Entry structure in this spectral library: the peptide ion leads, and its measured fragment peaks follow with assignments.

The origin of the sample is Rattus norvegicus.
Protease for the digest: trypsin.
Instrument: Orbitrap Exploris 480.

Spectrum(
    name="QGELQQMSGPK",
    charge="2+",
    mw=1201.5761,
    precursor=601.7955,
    mz=np.array([120.0809, 129.1022, 136.0757, 147.1128, 169.0609, 173.0921, 175.1190, 185.1648, 186.0874, 187.1441, 211.1552, 215.1391, 226.1550, 226.3311, 229.1297, 240.1346, 242.1501, 244.1655, 298.1035, 301.1873, 303.2141, 315.1298, 316.1673, 359.2401, 365.1812, 388.2191, 458.2493, 486.2673, 498.3019, 519.2524, 534.6133, 534.9466, 567.7802, 575.3170, 592.3283, 592.8154, 618.3586, 627.3454, 632.2972, 647.3182, 666.3665, 688.8417, 689.3331, 689.3983, 704.3575, 714.8885, 752.8913, 753.3977, 775.3767, 801.4197, 815.4279, 818.4354, 833.3956, 843.4208, 888.4640, 915.4933, 946.4847, 950.5155, 956.5074, 999.5490, 1017.5015, 1045.5509, 1074.5254, 1142.6051]),
    height=np.array([0.084, 1.000, 0.104, 0.196, 0.098, 0.104, 0.886, 0.079, 0.097, 0.260, 0.140, 0.130, 0.249, 0.265, 0.140, 0.115, 0.094, 0.193, 0.150, 0.164, 0.078, 0.117, 0.149, 0.210, 0.104, 0.241, 0.078, 0.074, 0.098, 0.213, 0.084, 0.080, 0.076, 0.117, 0.085, 0.651, 0.100, 0.110, 0.186, 0.336, 0.269, 0.344, 0.211, 0.099, 0.135, 0.244, 0.124, 0.188, 0.300, 0.095, 0.126, 0.088, 0.122, 0.431, 0.221, 0.111, 0.209, 0.088, 0.163, 0.140, 0.086, 0.285, 0.102, 0.115]),
    assignment=["", "y1-H2O", "", "y1", "b2-NH3", "", "", "", "b2", "", "", "", "y2-H2O", "", "", "", "", "y2", "b3-NH3", "y3", "", "b3", "", "", "", "y4", "", "", "", "", "", "", "", "", "", "", "", "", "", "y6", "", "", "", "", "", "", "", "", "y7", "", "", "", "", "", "y8", "", "", "", "", "", "y9", "", "y10", ""]
)
How sure: high

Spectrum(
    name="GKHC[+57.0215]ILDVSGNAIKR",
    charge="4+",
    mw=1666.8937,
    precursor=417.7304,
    mz=np.array([120.0807, 129.1022, 133.0430, 136.0757, 143.1181, 145.0610, 147.1128, 159.0914, 172.0716, 175.1189, 178.0528, 185.1649, 187.1077, 187.1439, 197.1646, 199.1807, 201.1235, 206.0669, 215.1027, 215.1389, 226.3230, 229.1181, 231.1244, 246.1270, 285.1562, 288.2026, 298.0973, 298.6526, 301.1933, 303.2139, 304.1773, 330.1410, 373.2190, 390.2238, 455.2179, 476.2823, 477.2855, 477.2933, 483.2127, 487.3351, 523.2789, 558.3340, 568.3023, 575.3096, 593.3660, 596.2976, 601.3757, 606.3232, 618.3281, 619.3304, 636.3647, 658.3994, 681.3865, 689.3843, 706.4496, 735.3391, 745.4317, 817.5172, 824.4093, 833.5961, 844.5001, 897.4030, 959.5276, 1251.2289]),
    height=np.array([0.544, 1.000, 0.172, 0.147, 0.085, 0.071, 0.329, 0.097, 0.115, 0.853, 0.069, 0.109, 0.974, 0.265, 0.096, 0.075, 0.143, 0.079, 0.211, 0.090, 0.183, 0.157, 0.134, 0.090, 0.210, 0.194, 0.094, 0.069, 0.075, 0.255, 0.175, 0.066, 0.654, 0.149, 0.082, 0.069, 0.097, 0.067, 0.253, 0.224, 0.107, 0.095, 0.765, 0.103, 0.242, 0.201, 0.109, 0.118, 0.082, 0.149, 0.129, 0.511, 0.277, 0.158, 0.196, 0.071, 0.949, 0.118, 0.119, 0.132, 0.204, 0.072, 0.247, 0.076]),
    assignment=["", "", "Imm-C(cam)", "", "", "", "", "", "", "y1", "", "", "", "", "", "", "", "", "", "", "", "", "", "", "", "", "", "b5++", "y5++", "y2", "", "internal SGNA", "y7++", "", "a4", "", "", "", "b4", "y4", "", "", "a5", "", "", "b5", "y5", "", "", "", "", "y6", "", "", "", "", "y7", "", "b7", "", "y8", "", "y9", ""]
)
How sure: high

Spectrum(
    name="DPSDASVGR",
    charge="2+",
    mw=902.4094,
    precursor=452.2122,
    mz=np.array([120.0807, 125.0709, 129.0657, 129.1022, 136.0756, 143.1179, 147.1129, 155.0814, 157.0608, 157.0972, 159.1127, 168.0769, 169.0604, 171.1130, 171.1493, 173.1285, 175.0713, 175.1189, 185.0920, 187.1074, 201.1237, 203.0663, 213.0869, 226.3162, 226.3316, 232.1404, 234.1449, 237.1232, 240.0981, 240.1344, 244.1294, 244.1653, 256.0927, 274.1036, 288.1011, 288.2029, 297.1196, 300.1190, 318.1446, 321.1766, 331.2094, 335.1355, 338.0994, 345.2245, 394.6981, 397.1316, 415.1458, 418.2405, 432.1352, 434.6925, 443.7117, 460.2532, 472.2867, 489.2776, 517.2717, 591.2904, 604.3045, 632.2985, 638.3061, 691.3364, 719.3317, 776.3683, 788.3870, 803.3714]),
    height=np.array([0.063, 0.067, 0.045, 0.375, 0.190, 0.059, 0.124, 0.025, 0.046, 0.075, 1.000, 0.053, 0.042, 0.025, 0.032, 0.037, 0.044, 0.437, 0.538, 0.146, 0.026, 0.062, 0.195, 0.024, 0.147, 0.142, 0.092, 0.048, 0.029, 0.040, 0.024, 0.026, 0.041, 0.027, 0.025, 0.369, 0.076, 0.124, 0.032, 0.068, 0.111, 0.033, 0.026, 0.092, 0.150, 0.039, 0.035, 0.310, 0.056, 0.063, 0.137, 0.080, 0.025, 0.521, 0.150, 0.099, 0.437, 0.065, 0.036, 0.799, 0.814, 0.042, 0.024, 0.026]),
    assignment=["", "", "", "internal VG-CO", "", "", "", "", "", "internal VG", "internal SV-CO", "", "", "", "", "", "internal SD-CO", "y1", "a2", "internal SV", "", "internal SD", "b2", "", "", "y2", "", "", "", "", "internal SVG", "", "internal SDA-H2O", "internal SDA", "", "", "", "b3", "", "", "y3", "", "", "", "y8++", "b4-H2O", "b4", "y4", "", "", "", "", "", "y5", "", "", "y6", "", "", "y7", "", "", "y8", ""]
)
How sure: high